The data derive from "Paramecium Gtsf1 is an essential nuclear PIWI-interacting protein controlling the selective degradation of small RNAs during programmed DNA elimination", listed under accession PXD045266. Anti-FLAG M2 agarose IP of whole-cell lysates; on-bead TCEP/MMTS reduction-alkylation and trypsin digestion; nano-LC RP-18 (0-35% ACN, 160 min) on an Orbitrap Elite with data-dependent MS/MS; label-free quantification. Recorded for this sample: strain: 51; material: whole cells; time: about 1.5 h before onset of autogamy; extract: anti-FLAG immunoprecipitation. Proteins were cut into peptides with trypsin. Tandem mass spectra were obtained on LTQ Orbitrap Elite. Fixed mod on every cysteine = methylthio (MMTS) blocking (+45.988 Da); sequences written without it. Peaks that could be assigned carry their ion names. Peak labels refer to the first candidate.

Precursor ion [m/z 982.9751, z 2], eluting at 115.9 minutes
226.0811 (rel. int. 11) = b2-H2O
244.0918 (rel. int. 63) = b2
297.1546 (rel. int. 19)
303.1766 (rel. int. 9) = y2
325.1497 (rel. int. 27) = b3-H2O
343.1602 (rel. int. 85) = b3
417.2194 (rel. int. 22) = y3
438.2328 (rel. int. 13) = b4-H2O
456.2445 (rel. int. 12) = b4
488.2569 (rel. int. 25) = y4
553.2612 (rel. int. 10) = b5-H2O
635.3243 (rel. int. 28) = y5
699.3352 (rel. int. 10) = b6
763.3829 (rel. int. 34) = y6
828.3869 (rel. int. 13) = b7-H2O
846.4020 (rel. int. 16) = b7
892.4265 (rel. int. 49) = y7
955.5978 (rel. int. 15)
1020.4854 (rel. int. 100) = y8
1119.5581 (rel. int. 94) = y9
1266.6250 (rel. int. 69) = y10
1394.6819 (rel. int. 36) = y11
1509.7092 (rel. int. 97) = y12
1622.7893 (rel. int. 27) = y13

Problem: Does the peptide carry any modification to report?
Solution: No reportable modification.

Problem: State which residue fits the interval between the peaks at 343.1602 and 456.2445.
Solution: The gap comes to 113.0843. The residue that fits is leucine or isoleucine (L/I), residue mass 113.0841.

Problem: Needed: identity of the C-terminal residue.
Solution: R (arginine).

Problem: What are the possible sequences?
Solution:
1. ENVIDQFVQEQFANQR 0.99

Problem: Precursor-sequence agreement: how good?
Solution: By calculation the m/z is 982.9767, which means an error of -1.6 ppm.

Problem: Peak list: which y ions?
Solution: y2, y3, y4, y5, y6, y7, y8, y9, y10, y11, y12 and y13.

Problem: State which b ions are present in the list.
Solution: b2, b3, b4, b6 and b7.